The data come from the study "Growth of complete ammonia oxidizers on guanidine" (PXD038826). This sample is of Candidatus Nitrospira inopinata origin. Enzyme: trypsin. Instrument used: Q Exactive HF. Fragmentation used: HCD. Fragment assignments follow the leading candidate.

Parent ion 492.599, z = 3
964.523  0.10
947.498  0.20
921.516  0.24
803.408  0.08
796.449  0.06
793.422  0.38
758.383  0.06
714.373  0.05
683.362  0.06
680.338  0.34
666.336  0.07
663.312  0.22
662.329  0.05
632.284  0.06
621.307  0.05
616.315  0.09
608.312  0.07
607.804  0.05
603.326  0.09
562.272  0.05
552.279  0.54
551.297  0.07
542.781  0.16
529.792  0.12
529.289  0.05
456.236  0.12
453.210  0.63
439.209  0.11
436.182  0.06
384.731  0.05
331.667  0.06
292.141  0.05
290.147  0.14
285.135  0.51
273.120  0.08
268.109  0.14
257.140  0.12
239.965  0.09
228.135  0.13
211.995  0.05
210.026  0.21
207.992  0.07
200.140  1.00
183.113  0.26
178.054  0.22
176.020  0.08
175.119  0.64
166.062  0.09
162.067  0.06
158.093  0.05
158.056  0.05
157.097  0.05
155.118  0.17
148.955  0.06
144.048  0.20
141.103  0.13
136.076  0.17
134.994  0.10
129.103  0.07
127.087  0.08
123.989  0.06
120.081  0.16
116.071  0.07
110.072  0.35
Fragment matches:
- 200.140: internal QV-CO
- 175.119: y1
- 453.210: y3
- 552.279: y4
- 285.135: internal FH
- 793.422: y6
- 110.072: Imm-H
- 680.338: y5
- 921.516: y7
- 663.312: y5-NH3
- 136.076: Imm-Y
- 120.081: Imm-F
- 290.147: y2
- 228.135: internal QV
- 529.792: y8++
- 257.140: internal FH-CO
- 603.326: y9++
- 273.120: y2-NH3
- 666.336: b5-NH3
- 796.449: b6
- 683.362: b5
- 436.182: y3-NH3
- 331.667: y5-H2O++
- 158.093: y1-NH3
- 662.329: y5-H2O
- 158.056: b1
Possible peptides: {"[+43.0058]-NIFHKLQVYDR": "70%", "NIFHK[+43.0058]LQVYDR": "15%"}
These differ only in where the modification sits.
Protein: Transcriptional regulatory protein LiaR (liaR, A0A0S4KSB2)
Protein positions: 194-204
Species: Candidatus Nitrospira